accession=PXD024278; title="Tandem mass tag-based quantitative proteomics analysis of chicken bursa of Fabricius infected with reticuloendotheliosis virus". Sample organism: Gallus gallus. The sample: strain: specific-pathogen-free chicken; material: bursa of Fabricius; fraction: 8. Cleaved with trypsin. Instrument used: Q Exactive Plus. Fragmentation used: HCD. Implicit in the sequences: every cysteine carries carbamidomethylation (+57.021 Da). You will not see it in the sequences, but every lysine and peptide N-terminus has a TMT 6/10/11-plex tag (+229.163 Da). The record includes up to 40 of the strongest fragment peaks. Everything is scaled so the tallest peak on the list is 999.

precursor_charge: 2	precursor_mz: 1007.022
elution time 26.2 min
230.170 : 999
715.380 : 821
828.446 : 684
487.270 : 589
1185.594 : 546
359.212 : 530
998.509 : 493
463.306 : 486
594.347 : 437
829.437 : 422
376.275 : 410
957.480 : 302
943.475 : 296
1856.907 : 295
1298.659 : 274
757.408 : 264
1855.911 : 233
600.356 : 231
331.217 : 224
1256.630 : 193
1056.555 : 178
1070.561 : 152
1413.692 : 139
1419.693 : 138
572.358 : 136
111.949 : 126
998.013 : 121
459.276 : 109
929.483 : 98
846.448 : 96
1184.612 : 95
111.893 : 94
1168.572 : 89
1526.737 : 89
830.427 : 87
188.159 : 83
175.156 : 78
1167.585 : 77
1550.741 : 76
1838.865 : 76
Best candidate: EQLDNQLDAYMSK 99%
Modifications: only the fixed ones
Elemental formula: C81[13C]8H143N19[15N]2O29S
Calculated mass: 2012.0290 Da
Organism: Gallus gallus
Order taken from the database: none
Ion assignments:
230.170 : 999 [intact tag]
715.380 : 821 [b4]
828.446 : 684 [y5]
487.270 : 589 [b2]
1185.594 : 546 [b8]
359.212 : 530 [b1]
998.509 : 493 [precursor-NH3++]
463.306 : 486 [y2]
594.347 : 437 [y3]
829.437 : 422 [n/a]
376.275 : 410 [y1]
957.480 : 302 [b6]
943.475 : 296 [y6]
1856.907 : 295 [n/a]
1298.659 : 274 [y9]
757.408 : 264 [y4]
1855.911 : 233 [n/a]
600.356 : 231 [b3]
331.217 : 224 [a1]
1256.630 : 193 [b9]
1056.555 : 178 [y7]
1070.561 : 152 [b7]
1413.692 : 139 [y10]
1419.693 : 138 [b10]
572.358 : 136 [a3]
111.949 : 126 [n/a]
998.013 : 121 [precursor-H2O++]
459.276 : 109 [a2]
929.483 : 98 [a6]
846.448 : 96 [n/a]
1184.612 : 95 [y8]
111.893 : 94 [n/a]
1168.572 : 89 [b8-NH3]
1526.737 : 89 [n/a]
830.427 : 87 [n/a]
188.159 : 83 [n/a]
175.156 : 78 [n/a]
1167.585 : 77 [b8-H2O]
1550.741 : 76 [b11]
1838.865 : 76 [n/a]